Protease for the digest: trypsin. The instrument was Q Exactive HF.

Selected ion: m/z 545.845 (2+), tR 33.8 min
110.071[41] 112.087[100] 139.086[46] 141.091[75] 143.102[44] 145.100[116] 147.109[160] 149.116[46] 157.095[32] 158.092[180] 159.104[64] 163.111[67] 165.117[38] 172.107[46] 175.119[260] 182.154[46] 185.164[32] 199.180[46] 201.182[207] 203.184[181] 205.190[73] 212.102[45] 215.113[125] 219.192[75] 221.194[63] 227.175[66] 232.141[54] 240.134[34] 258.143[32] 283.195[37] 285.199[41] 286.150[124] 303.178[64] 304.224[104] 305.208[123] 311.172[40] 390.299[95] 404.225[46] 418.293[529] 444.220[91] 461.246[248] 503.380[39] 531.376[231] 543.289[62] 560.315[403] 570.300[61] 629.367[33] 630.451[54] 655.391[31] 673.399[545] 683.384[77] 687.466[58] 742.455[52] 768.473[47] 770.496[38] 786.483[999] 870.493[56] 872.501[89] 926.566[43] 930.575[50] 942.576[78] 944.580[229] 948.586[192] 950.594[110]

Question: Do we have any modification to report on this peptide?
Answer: Yes; an iTRAQ 8-plex tag on the N-terminus.

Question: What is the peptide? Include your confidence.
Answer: [iTRAQ8plex]-LIVGTAGR, 99%

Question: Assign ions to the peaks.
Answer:
112.087  immonium R-NH3
157.095  internal VG
158.092  y1-NH3
175.119  y1
215.113  y2-NH3
232.141  y2
240.134  internal VGT-H2O
258.143  internal VGT
286.150  y3-NH3
303.178  y3
390.299  a1
404.225  y4
418.293  b1
444.220  y5-NH3
461.246  y5
503.380  a2
531.376  b2
543.289  y6-NH3
560.315  y6
630.451  b3
655.391  y7-H2O
673.399  y7
687.466  b4
770.496  b5-H2O

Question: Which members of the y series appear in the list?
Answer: y1, y2, y3, y4, y5, y6 and y7.

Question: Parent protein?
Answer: Mitotic checkpoint protein BUB3 (BUB3, A0A8C2SJY5), residues 150 to 157.

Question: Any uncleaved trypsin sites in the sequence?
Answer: It has none.